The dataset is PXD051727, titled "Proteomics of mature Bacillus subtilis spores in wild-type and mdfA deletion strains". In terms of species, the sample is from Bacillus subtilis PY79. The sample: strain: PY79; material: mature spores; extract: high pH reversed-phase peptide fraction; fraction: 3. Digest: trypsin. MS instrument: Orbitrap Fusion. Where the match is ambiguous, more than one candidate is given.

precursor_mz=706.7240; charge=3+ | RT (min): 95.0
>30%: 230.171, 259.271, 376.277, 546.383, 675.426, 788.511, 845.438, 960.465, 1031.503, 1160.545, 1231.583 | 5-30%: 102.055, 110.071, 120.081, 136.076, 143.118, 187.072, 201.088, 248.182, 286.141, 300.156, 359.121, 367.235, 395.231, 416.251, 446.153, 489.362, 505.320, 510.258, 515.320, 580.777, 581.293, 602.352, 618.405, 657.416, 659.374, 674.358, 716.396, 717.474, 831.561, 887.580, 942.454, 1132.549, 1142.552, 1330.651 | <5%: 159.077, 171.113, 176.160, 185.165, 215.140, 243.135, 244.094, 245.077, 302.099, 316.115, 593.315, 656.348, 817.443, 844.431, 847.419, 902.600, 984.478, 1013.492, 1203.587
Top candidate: (tmt)-WVSGGEDAEAVLEGLK(tmt) 0.99
Modifications: a TMT 6/10/11-plex tag on the N-terminus and a TMT 6/10/11-plex tag on K16; Elemental formula: C89[13C]8H154N20[15N]2O30; Monoisotopic mass: 2117.1410 Da; Precursor mass error: +4.3 ppm; Share of listed intensity explained: 72%; From protein: Isochorismate synthase MenF (menF, P23973); Position in protein: 163-178; Observed mass: 2117.150 Da
Peaks accounted for: b7 (960.465); y1 (376.277); y3 (546.383); b8 (1031.503); y4 (675.426); b6 (845.438); b10 (1231.583); b9 (1160.545); y5 (788.511); intact tag (230.171); b2 (515.320); b3 (602.352); b7-H2O (942.454); b5 (716.396); y2 (489.362); b4 (659.374); AE internal (201.088); y4-H2O (657.416); b1 (416.251); immonium E (102.055); AV-CO internal (143.118); y6 (887.580); GE internal (187.072); a9 (1132.549); GGED internal (359.121); EAV internal (300.156); b11 (1330.651); LE internal (243.135); a10 (1203.587); EDA internal (316.115); LE-CO internal (215.140); b8-H2O (1013.492); GED internal (302.099); AV internal (171.113); a6 (817.443); ED internal (245.077); GGE internal (244.094); GE-CO internal (159.077)